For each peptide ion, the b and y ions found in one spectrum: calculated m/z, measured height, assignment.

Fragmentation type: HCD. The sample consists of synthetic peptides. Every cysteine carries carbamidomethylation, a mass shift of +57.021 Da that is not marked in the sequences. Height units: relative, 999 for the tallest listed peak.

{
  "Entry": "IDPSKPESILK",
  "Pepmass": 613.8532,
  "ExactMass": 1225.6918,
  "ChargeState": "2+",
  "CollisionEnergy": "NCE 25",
  "mz": [147.113, 229.118, 260.197, 499.798, 557.311, 686.408, 814.503, 901.535, 967.509, 998.588, 1080.594],
  "h": [30, 50, 20, 999, 120, 100, 10, 20, 20, 80, 20],
  "assignment": ["y1", "b2", "y2", "y9(2+)", "y10(2+)", "y6", "y7", "y8", "b9", "y9", "b10"]
}

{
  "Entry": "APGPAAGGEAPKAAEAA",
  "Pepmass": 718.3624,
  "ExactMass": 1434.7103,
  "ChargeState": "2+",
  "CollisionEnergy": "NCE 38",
  "mz": [161.092, 169.097, 226.119, 290.135, 323.171, 361.172, 394.208, 432.209, 465.246, 502.762, 538.280, 560.304, 573.799, 579.289, 605.807, 634.318, 638.320, 657.357, 673.839, 682.844, 708.331, 728.394, 779.368, 857.436, 876.421, 914.458, 971.479, 1004.516, 1042.516, 1075.553, 1113.553, 1146.590, 1210.606, 1267.628],
  "h": [270, 889, 859, 30, 899, 30, 919, 40, 340, 160, 280, 120, 70, 70, 130, 40, 110, 999, 30, 140, 809, 230, 999, 30, 50, 100, 400, 70, 280, 50, 150, 20, 60, 230],
  "assignment": ["y2", "b2", "b3", "y3", "b4", "y4", "b5", "y5", "b6", "b12(2+)", "b13(2+)", "y6", "b14(2+)", "b8", "y14(2+)", "y15(2+)", "b15(2+)", "y7", "b16(2+)", "y16(2+)", "b9", "y8", "b10", "y9", "b11", "y10", "y11", "b12", "y12", "b13", "y13", "b14", "y14", "y15"]
}

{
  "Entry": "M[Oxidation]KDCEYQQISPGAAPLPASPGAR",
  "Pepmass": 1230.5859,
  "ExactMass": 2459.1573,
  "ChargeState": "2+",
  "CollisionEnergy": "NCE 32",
  "mz": [175.119, 276.138, 303.178, 391.165, 400.230, 487.262, 551.195, 558.299, 655.352, 680.238, 768.436, 843.301, 865.489, 936.526, 971.360, 1007.563, 1064.585, 1099.418, 1157.068, 1161.637, 1212.502, 1248.670, 1299.534, 1361.754, 1489.812, 1524.646, 1595.683, 1617.871, 1780.934, 1805.820, 1909.977],
  "h": [80, 60, 10, 60, 310, 170, 30, 50, 739, 70, 50, 80, 599, 300, 80, 50, 100, 100, 20, 999, 140, 929, 90, 280, 180, 30, 40, 110, 70, 20, 10],
  "assignment": ["y1", "b2", "y3", "b3", "y4", "y5", "b4", "y6", "y7", "b5", "y8", "b6", "y9", "y10", "b7", "y11", "y12", "b8", "y22(2+)", "y13", "b9", "y14", "b10", "y15", "y16", "b13", "b14", "y17", "y18", "b16", "y19"]
}

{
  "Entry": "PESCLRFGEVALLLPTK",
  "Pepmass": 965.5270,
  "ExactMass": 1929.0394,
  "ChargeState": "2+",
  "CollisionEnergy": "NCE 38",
  "mz": [147.113, 227.103, 248.160, 345.213, 458.297, 474.165, 538.745, 588.279, 623.798, 680.340, 743.350, 1076.483, 1175.551, 1246.589, 1359.673, 1472.757, 1585.841],
  "h": [390, 190, 599, 999, 170, 50, 649, 380, 370, 50, 100, 350, 110, 390, 310, 210, 90],
  "assignment": ["y1", "b2", "y2", "y3", "y4", "b4", "b9(2+)", "b10(2+)", "b11(2+)", "b12(2+)", "b6", "b9", "b10", "b11", "b12", "b13", "b14"]
}

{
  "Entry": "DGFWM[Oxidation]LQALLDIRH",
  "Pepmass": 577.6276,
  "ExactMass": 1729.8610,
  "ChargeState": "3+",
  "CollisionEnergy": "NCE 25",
  "mz": [156.077, 173.056, 213.135, 270.648, 312.178, 320.124, 327.190, 383.732, 419.251, 425.262, 483.280, 506.203, 539.822, 540.289, 613.340, 653.239, 653.373, 706.379, 766.323, 766.457, 779.914, 808.424, 837.494, 894.381, 1078.637],
  "h": [60, 40, 10, 10, 30, 150, 50, 40, 40, 80, 50, 40, 170, 170, 410, 40, 180, 999, 20, 60, 70, 10, 70, 30, 20],
  "assignment": ["y1", "b2", "y3(2+)", "y4(2+)", "y2", "b3", "y5(2+)", "y6(2+)", "y7(2+)", "y3", "y8(2+)", "b4", "y9(2+)", "y4", "y10(2+)", "b5", "y5", "y11(2+)", "b6", "y6", "y12(2+)", "y13(2+)", "y7", "b7", "y9"]
}

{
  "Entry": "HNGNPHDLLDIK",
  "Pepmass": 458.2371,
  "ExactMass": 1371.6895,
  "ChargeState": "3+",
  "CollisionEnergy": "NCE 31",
  "mz": [147.113, 252.109, 260.197, 309.131, 329.146, 375.224, 386.660, 423.173, 427.243, 443.202, 475.769, 488.308, 499.744, 520.226, 557.257, 561.301, 601.392, 613.799, 618.323, 657.285, 716.419, 772.312, 853.478, 885.396, 950.531, 1113.507],
  "h": [619, 210, 779, 20, 100, 40, 999, 270, 20, 480, 60, 30, 120, 150, 669, 40, 40, 10, 10, 60, 130, 40, 30, 10, 40, 40],
  "assignment": ["y1", "b2", "y2", "b3", "b6(2+)", "y3", "b7(2+)", "b4", "y7(2+)", "b8(2+)", "y8(2+)", "y4", "b9(2+)", "b5", "b10(2+)", "y10(2+)", "y5", "b11(2+)", "y11(2+)", "b6", "y6", "b7", "y7", "b8", "y8", "b10"]
}

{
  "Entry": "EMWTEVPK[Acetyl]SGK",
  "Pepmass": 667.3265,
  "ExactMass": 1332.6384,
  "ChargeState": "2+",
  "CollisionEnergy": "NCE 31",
  "mz": [147.113, 204.134, 261.090, 279.666, 291.166, 447.170, 461.272, 537.285, 548.217, 558.325, 657.393, 677.260, 786.436, 887.483, 1073.563],
  "h": [20, 30, 90, 10, 100, 30, 40, 20, 20, 999, 250, 10, 200, 390, 150],
  "assignment": ["y1", "y2", "b2", "y5(2+)", "y3", "b3", "y4", "y9(2+)", "b4", "y5", "y6", "b5", "y7", "y8", "y9"]
}

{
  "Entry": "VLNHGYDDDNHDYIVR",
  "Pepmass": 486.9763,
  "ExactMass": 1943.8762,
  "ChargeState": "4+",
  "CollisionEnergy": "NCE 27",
  "mz": [175.119, 213.160, 232.634, 274.187, 387.271, 401.714, 458.735, 516.249, 540.234, 550.335, 572.239, 573.762, 578.249, 615.943, 631.276, 665.362, 712.807, 741.318, 809.848],
  "h": [40, 60, 10, 20, 20, 60, 130, 60, 300, 80, 40, 100, 659, 999, 100, 90, 40, 200, 60],
  "assignment": ["y1", "b2", "b4(2+)", "y2", "y3", "y6(2+)", "y7(2+)", "y8(2+)", "y13(3+)", "y4", "b10(2+)", "y9(2+)", "y14(3+)", "y15(3+)", "y10(2+)", "y5", "y11(2+)", "y12(2+)", "y13(2+)"]
}

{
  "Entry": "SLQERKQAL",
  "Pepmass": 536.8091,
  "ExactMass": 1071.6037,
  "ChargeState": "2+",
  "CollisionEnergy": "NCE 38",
  "mz": [132.102, 201.123, 203.139, 329.182, 435.743, 436.751, 459.293, 471.262, 493.293, 615.394, 742.421, 744.436, 872.495],
  "h": [240, 280, 90, 40, 230, 70, 50, 90, 80, 150, 410, 430, 999],
  "assignment": ["y1", "b2", "y2", "b3", "b7(2+)", "y7(2+)", "y4", "b8(2+)", "y8(2+)", "y5", "b6", "y6", "y7"]
}